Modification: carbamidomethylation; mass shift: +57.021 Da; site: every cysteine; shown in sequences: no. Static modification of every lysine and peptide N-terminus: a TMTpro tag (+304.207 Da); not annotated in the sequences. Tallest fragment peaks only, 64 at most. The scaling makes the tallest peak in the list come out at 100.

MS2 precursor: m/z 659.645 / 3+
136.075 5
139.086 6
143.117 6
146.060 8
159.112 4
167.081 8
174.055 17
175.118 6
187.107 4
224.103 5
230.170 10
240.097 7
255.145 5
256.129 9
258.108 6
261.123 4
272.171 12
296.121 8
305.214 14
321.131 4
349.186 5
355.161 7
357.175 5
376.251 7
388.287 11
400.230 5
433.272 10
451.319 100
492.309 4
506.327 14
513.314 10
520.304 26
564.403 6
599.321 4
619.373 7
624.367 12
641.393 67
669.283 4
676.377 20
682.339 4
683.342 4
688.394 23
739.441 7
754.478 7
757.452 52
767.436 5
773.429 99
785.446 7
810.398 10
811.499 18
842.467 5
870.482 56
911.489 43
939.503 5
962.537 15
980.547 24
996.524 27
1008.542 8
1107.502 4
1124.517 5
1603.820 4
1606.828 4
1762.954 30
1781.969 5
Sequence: AGSVS[Phospho]PGS[Phospho]PPYLQPR
Confidence in the match: confident
Mods: phosphorylation on S5 and phosphorylation on S8
Elemental formula: C75[13C]7H132N20[15N]2O30P2
Bonds covered: 11 of 14
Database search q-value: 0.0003
Source protein: Tensin-2 (Tns2, Q8CGB6)
Residues: 828-842
Measured neutral mass: 1975.913 Da
Peak assignments:
136.075,imm Y
175.118,y1
255.145,y2-NH3
272.171,y2
305.214,cleaved tag
376.251,b1
400.230,y3
433.272,b2
492.309,a3
513.314,y4
520.304,b3
599.321,int(PPYLQ)
619.373,b4
676.377,y5
688.394,b5-H3PO4
773.429,y6
785.446,b6-H3PO4
842.467,b7-H3PO4
870.482,y7
939.503,y8-H3PO4
996.524,y9-H3PO4

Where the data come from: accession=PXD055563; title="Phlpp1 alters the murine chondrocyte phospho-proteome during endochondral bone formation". The sample was taken from Mus musculus. Conditions of this sample: material: chondrocytes; extract: phosphopeptide enriched (Fe-NTA); fraction: 02. Digested with trypsin. Mass spectrometer used: Orbitrap Fusion Lumos.